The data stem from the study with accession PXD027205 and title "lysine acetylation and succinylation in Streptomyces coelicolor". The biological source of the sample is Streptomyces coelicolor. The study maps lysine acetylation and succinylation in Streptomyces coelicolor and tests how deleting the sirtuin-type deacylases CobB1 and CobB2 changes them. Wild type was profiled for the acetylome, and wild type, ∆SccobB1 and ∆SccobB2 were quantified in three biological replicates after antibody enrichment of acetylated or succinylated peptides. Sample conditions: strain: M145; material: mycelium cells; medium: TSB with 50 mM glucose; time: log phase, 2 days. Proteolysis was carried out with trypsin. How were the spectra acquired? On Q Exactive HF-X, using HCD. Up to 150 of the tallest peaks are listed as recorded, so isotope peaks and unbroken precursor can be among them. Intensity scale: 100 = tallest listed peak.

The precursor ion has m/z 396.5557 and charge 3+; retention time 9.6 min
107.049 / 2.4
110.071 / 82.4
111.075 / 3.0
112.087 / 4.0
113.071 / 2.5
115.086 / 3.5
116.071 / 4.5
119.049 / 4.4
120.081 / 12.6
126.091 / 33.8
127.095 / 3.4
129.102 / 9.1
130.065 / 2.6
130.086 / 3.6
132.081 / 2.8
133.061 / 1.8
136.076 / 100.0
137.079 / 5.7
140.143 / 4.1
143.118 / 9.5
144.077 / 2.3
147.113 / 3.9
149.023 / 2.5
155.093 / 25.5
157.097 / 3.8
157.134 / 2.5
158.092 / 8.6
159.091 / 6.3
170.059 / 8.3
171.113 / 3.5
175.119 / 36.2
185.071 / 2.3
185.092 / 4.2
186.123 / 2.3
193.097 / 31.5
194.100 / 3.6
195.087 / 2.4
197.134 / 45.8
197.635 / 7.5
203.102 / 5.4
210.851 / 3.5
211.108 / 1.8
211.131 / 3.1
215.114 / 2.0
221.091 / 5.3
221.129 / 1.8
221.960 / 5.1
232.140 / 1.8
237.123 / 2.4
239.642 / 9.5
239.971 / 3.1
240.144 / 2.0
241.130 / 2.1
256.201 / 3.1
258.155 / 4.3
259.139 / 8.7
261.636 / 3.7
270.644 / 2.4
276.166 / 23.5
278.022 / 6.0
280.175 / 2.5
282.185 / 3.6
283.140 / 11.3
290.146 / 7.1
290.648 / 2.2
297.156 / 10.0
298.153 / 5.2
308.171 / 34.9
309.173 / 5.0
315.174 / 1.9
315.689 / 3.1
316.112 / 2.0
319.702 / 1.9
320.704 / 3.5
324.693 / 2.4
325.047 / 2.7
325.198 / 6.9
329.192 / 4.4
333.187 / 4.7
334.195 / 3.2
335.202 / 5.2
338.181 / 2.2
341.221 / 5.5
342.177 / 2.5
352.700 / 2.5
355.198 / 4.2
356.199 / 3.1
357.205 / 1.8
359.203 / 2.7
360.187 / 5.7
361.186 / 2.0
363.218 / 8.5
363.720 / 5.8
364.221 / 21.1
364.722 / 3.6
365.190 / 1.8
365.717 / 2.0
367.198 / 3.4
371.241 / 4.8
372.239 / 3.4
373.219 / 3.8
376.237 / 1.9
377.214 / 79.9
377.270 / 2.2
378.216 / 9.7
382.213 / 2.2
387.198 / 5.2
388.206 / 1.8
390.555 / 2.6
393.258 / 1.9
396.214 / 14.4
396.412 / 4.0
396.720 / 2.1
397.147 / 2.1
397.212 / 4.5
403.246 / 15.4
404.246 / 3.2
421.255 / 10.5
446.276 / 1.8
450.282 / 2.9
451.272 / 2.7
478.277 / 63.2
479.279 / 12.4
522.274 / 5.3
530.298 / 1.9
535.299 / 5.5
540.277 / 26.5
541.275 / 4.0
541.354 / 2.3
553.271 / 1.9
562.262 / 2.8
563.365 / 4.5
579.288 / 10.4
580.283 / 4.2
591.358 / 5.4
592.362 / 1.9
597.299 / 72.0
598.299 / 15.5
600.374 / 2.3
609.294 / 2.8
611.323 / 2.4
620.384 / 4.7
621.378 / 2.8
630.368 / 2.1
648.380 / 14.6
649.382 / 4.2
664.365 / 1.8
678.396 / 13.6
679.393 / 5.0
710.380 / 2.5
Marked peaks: y1+ = 175.119; y2+ = 276.166; y3+ = 377.214; y4+ = 540.277; y4++ = 270.644; y5+ = 597.299; y6+ = 710.380; b2+ = 308.171; b3+ = 421.255; b3++ = 211.131; b4+ = 478.277; b4++ = 239.642; b5+ = 591.358; b6+ = 648.380; b6++ = 324.693; y1-NH3+ = 158.092; y2-H2O+ = 258.155; y2-NH3+ = 259.139; y3-H2O+ = 359.203; y3-NH3+ = 360.187; y4-H2O++ = 261.636; y5-H2O+ = 579.288; y5-H2O++ = 290.146; b3-H2O+ = 403.246; b6-H2O+ = 630.368; b6-H2O++ = 315.689; a2+ = 280.175; a3+ = 393.258; a4+ = 450.282; a5+ = 563.365; a6+ = 620.384; precursor-H2O+++ = 390.555; int(IG) = 171.113; int(TT-H2O) = 185.092; int(GY-CO) = 193.097; int(TT) = 203.102; int(GY) = 221.091; imm(H) = 110.071; imm(R-NH3) = 112.087; imm(K(ac)-NH3) = 126.091; imm(Y) = 136.076; imm(K(ac)) = 143.118; imm(H) isotope = 111.075; imm(K(ac)-NH3) isotope = 127.095; imm(Y) isotope = 137.079; int(GY-CO) isotope = 194.100; b4++ isotope = 240.144; y5-H2O++ isotope = 290.648; b2+ isotope = 309.173; y3+ isotope = 378.216; b3-H2O+ isotope = 404.246; b4+ isotope = 479.279; y4+ isotope = 541.275; b5+ isotope = 592.362; y5+ isotope = 598.299; b6+ isotope = 649.382
Top hit: HK[Acetyl]IGLGYTTR
Match confidence: 0.99
Mods: acetylation on K2; Monoisotopic mass: 1186.6459 Da; Mass error: -0.5 ppm; Protein's organism: Streptomyces coelicolor; Precursor neutral mass: 1186.645 Da; Order not shown by the fragments: H1-K2